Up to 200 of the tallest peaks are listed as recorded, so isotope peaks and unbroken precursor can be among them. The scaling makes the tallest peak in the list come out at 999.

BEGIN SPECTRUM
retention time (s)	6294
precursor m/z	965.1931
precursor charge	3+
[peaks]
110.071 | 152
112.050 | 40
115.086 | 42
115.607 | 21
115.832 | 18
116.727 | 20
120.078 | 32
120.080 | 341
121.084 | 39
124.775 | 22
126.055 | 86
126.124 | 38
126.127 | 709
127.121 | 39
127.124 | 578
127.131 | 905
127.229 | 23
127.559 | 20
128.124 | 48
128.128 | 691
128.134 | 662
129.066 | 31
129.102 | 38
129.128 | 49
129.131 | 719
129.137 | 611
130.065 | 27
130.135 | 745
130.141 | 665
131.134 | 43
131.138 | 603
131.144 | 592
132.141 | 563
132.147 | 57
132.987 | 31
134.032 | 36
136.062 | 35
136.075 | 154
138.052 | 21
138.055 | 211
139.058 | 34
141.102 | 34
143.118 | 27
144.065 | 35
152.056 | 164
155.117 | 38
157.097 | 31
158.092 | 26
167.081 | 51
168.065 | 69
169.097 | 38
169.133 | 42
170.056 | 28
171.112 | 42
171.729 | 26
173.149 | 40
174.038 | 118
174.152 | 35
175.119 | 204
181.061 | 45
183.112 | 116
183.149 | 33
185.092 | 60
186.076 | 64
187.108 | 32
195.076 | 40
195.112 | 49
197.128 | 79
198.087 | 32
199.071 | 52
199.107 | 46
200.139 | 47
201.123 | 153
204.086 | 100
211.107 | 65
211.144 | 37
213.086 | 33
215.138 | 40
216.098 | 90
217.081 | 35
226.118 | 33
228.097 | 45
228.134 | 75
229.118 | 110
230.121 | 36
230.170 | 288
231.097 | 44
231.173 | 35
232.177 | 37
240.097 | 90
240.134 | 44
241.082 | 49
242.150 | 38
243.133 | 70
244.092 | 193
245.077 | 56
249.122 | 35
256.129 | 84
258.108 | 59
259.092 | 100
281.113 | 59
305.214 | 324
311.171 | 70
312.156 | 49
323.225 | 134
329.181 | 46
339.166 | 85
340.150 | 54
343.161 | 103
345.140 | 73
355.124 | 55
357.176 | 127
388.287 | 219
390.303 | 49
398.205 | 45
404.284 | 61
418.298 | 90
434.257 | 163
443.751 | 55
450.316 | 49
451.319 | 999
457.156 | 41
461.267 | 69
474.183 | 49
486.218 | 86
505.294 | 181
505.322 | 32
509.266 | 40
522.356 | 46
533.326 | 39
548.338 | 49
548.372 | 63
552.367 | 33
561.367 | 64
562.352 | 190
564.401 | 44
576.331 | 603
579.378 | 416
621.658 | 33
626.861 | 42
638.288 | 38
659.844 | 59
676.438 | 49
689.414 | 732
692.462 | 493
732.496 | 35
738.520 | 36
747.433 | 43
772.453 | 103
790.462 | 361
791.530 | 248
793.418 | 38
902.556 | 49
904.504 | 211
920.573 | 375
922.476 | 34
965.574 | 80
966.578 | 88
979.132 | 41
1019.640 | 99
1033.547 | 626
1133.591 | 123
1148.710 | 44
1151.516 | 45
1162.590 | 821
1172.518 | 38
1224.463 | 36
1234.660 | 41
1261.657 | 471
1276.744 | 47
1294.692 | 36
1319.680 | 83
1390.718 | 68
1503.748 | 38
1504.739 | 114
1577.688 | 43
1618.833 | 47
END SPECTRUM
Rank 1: [TMTpro]-EAALTNEEVGADLEQVEVLQK[TMTpro] (near certain)
Elemental formula: C113[13C]14H211N27[15N]4O44 | Calculated mass: 2892.5577 Da | Backbone bonds with an ion: 17 of 20 | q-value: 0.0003 | Organism: Mus musculus
Fragment assignments: 451.319 = y1, 127.131 = tag reporter, 1162.590 = b8, 130.135 = tag reporter, 689.414 = b4, 129.131 = tag reporter, 126.127 = tag reporter, 128.128 = tag reporter, 130.141 = tag reporter, 128.134 = tag reporter, 1033.547 = b7, 129.137 = tag reporter, 131.138 = tag reporter, 576.331 = b3, 131.144 = tag reporter, 127.124 = tag reporter, 132.141 = tag reporter, 692.462 = y3, 1261.657 = b9, 579.378 = y2, 920.573 = y5, 790.462 = b5, 305.214 = whole tag, 791.530 = y4, 904.504 = b6, 244.092 = int. NE, 562.352 = y2-NH3, 505.294 = b2, 434.257 = b1, 201.123 = int. EV-CO, 357.176 = int. EQV, 1504.739 = b12, 229.118 = int. EV, 343.161 = int. VGAD, 772.453 = b5-H2O, 259.092 = int. EE, 1019.640 = y6, 240.097 = int. EQ-H2O, 216.098 = int. TN, 486.218 = int. DLEQ, 339.166 = int. EQV-H2O, 197.128 = int. LT-H2O, 228.134 = int. QV, 345.140 = int. TNE, 243.133 = int. LE, 311.171 = int. LTN-H2O, 211.107 = int. EV-H2O, 561.367 = y2-H2O, 258.108 = int. EQ, 132.147 = tag reporter, 902.556 = y5-H2O, 548.338 = a3, 129.128 = tag reporter, 241.082 = int. EE-H2O, 474.183 = int. TNEE, 128.124 = tag reporter, 200.139 = int. QV-CO, 1276.744 = y8, 329.181 = int. LTN, 231.097 = int. EE-CO, 131.134 = tag reporter, 215.138 = int. LT, 127.121 = tag reporter, 129.102 = int. VG-CO, 126.124 = tag reporter, 242.150 = int. LQ, 230.121 = int. EV 13C, 198.087 = int. TN-H2O, 129.066 = int. GA, 157.097 = int. VG

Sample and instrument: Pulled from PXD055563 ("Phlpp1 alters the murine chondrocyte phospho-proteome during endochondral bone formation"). Source species: Mus musculus. Conditions of this sample: material: chondrocytes; extract: phosphopeptide enriched (Fe-NTA); fraction: 02. Proteins were digested with trypsin. Instrument for these spectra: Orbitrap Fusion Lumos.